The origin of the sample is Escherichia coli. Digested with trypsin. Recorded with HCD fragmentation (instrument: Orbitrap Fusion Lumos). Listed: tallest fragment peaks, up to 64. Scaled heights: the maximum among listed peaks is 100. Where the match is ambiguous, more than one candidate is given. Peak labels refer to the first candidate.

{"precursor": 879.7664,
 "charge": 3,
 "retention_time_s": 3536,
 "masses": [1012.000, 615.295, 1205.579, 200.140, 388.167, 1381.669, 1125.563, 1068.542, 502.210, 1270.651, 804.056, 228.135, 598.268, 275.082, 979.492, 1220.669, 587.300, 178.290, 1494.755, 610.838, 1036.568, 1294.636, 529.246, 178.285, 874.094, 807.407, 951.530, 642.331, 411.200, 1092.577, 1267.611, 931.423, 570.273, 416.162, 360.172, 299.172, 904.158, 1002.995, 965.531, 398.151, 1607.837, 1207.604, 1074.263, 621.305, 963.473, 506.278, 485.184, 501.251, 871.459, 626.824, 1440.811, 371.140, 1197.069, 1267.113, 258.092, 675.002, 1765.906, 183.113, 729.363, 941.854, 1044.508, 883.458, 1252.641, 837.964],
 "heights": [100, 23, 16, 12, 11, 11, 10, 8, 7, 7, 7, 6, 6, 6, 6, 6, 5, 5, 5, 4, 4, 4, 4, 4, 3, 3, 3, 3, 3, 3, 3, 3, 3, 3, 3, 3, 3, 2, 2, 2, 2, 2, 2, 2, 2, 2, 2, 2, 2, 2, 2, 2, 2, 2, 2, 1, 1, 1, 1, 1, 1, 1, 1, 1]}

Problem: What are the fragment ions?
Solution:
mz,ion
200.140,a2
228.135,b2
258.092,int. PC(cam)
275.082,int. C(cam)N
360.172,a3
371.140,b3-NH3
388.167,b3
416.162,int. PC(cam)SA
485.184,b4-NH3
501.251,int. LC(cam)NI
502.210,b4
506.278,y4
529.246,int. PC(cam)SAL
587.300,a5
598.268,b5-NH3
615.295,b5
621.305,y5
642.331,int. PC(cam)SALL
804.056,y22 3+
807.407,y7
874.094,p-NH3 3+
883.458,y17 2+
963.473,y18 2+
979.492,y9
1002.995,y19-H2O 2+
1012.000,y19 2+
1068.542,y20 2+
1092.577,y10
1125.563,y21 2+
1197.069,y22-NH3 2+
1205.579,y22 2+
1207.604,y11
1294.636,y12
1381.669,y13
1494.755,y14
1607.837,y15
1765.906,y17

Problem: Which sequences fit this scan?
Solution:
  NLC(cam)NIPC(cam)SALLSSDITASVN(deam)C(cam)AKK	firm